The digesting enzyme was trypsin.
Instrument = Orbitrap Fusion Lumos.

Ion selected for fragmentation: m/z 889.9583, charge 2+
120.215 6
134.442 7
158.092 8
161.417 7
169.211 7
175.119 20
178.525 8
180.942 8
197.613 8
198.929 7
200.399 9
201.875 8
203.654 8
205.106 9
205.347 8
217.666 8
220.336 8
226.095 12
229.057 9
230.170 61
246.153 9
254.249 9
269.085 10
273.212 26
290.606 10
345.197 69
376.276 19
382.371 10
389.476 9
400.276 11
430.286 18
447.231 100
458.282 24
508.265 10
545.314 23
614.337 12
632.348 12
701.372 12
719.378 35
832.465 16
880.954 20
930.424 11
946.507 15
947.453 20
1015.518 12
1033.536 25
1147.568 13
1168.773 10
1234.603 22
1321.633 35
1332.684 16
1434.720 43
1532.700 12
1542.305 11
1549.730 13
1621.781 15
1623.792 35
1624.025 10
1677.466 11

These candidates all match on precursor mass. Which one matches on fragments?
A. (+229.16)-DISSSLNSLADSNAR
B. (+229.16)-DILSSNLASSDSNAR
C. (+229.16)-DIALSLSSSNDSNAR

Final answer: A, (+229.16)-DISSSLNSLADSNAR. b and y ions that find a matching peak: 16 for A, 8 for B and 8 for C.

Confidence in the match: 99%
Peak identities: y1 175.119 | y4 447.231 | y9 947.453 | y11 1147.568 | y12 1234.603 | y13 1321.633 | y14 1434.720 | b1 345.197 | b2 458.282 | b3 545.314 | b4 632.348 | b5 719.378 | b6 832.465 | b7 946.507 | b8 1033.536 | b11 1332.684 | y1-NH3 158.092 | y9-NH3 930.424 | b4-H2O 614.337 | b5-H2O 701.372 | b8-H2O 1015.518 | a2 430.286 | p-H2O++ 880.954 | intact tag 230.170